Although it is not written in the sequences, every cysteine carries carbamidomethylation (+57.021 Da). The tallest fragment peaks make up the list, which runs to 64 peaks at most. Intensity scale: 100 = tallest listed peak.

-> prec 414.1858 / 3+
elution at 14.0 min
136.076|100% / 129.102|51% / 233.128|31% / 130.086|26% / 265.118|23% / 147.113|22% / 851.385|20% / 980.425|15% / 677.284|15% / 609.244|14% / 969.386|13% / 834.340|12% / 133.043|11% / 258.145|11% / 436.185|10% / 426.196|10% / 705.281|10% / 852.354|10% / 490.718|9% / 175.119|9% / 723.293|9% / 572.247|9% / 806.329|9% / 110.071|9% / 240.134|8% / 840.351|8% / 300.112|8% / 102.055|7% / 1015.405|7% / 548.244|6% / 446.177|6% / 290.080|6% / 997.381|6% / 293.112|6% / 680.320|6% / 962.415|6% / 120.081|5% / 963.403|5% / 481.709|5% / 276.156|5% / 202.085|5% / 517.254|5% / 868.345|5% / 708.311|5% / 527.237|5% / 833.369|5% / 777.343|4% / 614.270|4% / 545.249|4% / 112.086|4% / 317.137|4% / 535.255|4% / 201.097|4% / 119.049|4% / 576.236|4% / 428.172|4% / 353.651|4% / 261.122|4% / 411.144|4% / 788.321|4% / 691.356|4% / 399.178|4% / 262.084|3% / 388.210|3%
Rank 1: PYECRVCEK
Certainty: high
Elemental formula: C51H81N15O17S2
Monoisotopic mass: 1239.5376 Da
Backbone bonds with an ion: 8 of 8
Observed mass: 1239.536 Da
Order not shown by the fragments: none
Interpreted peaks: 147.113 y1; 276.156 y2; 436.185 y3; 535.255 y4; 691.356 y5; 851.385 y6; 426.196 y6²⁺; 980.425 y7; 490.718 y7²⁺; 572.247 y8²⁺; 261.122 b2; 353.651 b5²⁺; 129.102 y1-H2O; 130.086 y1-NH3; 258.145 y2-H2O; 833.369 y6-H2O; 962.415 y7-H2O; 963.403 y7-NH3; 481.709 y7-H2O²⁺; 233.128 a2; 262.084 internal EC-CO; 265.118 internal YE-CO; 290.080 internal EC; 293.112 internal YE; 317.137 internal CR; 545.249 internal ECRV; 576.236 internal CRVC; 609.244 internal YECR; 102.055 E immonium; 112.086 R-NH3 immonium; 133.043 C(cam) immonium; 136.076 Y immonium

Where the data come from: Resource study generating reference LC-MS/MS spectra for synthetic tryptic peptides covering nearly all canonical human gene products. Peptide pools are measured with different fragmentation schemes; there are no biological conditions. Conditions of this sample: run type: standard. Frag. method: HCD. Origin: chemical peptide synthesis.